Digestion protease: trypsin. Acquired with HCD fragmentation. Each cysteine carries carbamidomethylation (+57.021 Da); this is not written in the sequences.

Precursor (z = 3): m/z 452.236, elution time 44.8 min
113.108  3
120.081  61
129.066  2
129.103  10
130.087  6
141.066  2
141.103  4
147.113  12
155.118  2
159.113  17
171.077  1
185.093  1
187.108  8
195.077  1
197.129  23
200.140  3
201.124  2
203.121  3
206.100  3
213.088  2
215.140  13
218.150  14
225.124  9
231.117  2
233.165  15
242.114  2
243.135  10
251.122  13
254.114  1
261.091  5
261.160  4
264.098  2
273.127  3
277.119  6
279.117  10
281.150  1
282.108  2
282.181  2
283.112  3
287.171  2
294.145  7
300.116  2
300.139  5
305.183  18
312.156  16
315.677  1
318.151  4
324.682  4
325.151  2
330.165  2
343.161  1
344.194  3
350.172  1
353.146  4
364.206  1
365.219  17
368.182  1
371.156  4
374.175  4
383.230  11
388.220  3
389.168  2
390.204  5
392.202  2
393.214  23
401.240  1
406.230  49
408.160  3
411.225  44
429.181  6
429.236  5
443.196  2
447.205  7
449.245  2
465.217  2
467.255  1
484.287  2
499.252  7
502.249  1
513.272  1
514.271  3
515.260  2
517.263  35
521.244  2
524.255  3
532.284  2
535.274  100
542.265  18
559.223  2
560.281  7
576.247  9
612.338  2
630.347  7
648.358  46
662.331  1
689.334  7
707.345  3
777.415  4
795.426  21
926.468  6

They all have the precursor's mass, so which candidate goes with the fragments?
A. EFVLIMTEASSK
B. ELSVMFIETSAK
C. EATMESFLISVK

The answer is B, ELSVMFIETSAK. Matched ions (b and y): 2 for A, 15 for B and 1 for C.

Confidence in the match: 99%
Peak labels:
120.081: immonium F
129.103: y1-H2O
130.087: y1-NH3
147.113: y1
159.113: int(SV-CO)
187.108: int(SV)
200.140: y2-H2O
201.124: y2-NH3
203.121: int(VM-CO)
215.140: a2
218.150: y2
225.124: b2-H2O
231.117: int(VM)
233.165: int(FI-CO)
243.135: b2
251.122: int(MF-CO)
261.160: int(FI)
279.117: int(MF)
287.171: y3-H2O
300.139: int(SVM-H2O)
305.183: y3
312.156: b3-H2O
315.677: y6-H2O++
318.151: int(SVM)
324.682: y6++
330.165: b3
388.220: y4-H2O
389.168: int(ETSA)
390.204: int(FIE)
392.202: int(MFI)
401.240: a4
406.230: y4
411.225: b4-H2O
429.236: b4
465.217: int(SVMF)
513.272: y9++
517.263: y5-H2O
521.244: int(MFIE)
532.284: a5
535.274: y5
542.265: b5-H2O
560.281: b5
630.347: y6-H2O
648.358: y6
689.334: b6-H2O
707.345: b6
777.415: y7-H2O
795.426: y7
926.468: y8